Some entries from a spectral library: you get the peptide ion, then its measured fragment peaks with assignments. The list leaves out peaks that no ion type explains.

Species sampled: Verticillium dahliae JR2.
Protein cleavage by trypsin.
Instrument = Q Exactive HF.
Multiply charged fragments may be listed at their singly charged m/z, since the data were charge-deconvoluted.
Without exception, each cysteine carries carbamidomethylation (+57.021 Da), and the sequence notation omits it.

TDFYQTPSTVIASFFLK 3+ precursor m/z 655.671
712.405 (999) = y6
825.486 (992) = y7
641.366 (481) = y5
217.082 (424) = b2
364.151 (206) = b3
136.076 (171) = immonium Y
756.321 (154) = b6
260.198 (152) = y2
453.216 (144) = internal ASFF
235.108 (131) = internal SF
147.113 (122) = y1
295.142 (116) = internal FF
Reliability: 99%

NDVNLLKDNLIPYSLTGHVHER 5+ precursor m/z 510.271
1035.534 (999) = y9
233.129 (698) = internal PY-CO
1295.648 (694) = y11
835.416 (667) = y7
1026.515 (654) = b9
734.370 (593) = y6
230.078 (394) = b2
175.119 (296) = y1
348.156 (293) = internal PYS
441.219 (281) = y3
329.145 (263) = b3
540.287 (219) = y4
201.124 (177) = internal SL
677.340 (168) = y5
948.489 (162) = y8
261.125 (148) = internal PY
1198.600 (140) = y10
556.267 (103) = b5
183.113 (89) = internal SL-H2O
912.464 (89) = b8
228.135 (84) = internal NL
304.162 (83) = y2
471.253 (78) = internal LKDN
199.180 (70) = internal LL-CO
215.139 (65) = internal LT
358.175 (59) = internal KDN
1139.585 (53) = b10
443.189 (52) = b4
200.140 (50) = internal NL-CO
227.176 (47) = internal LL
Reliability: 99%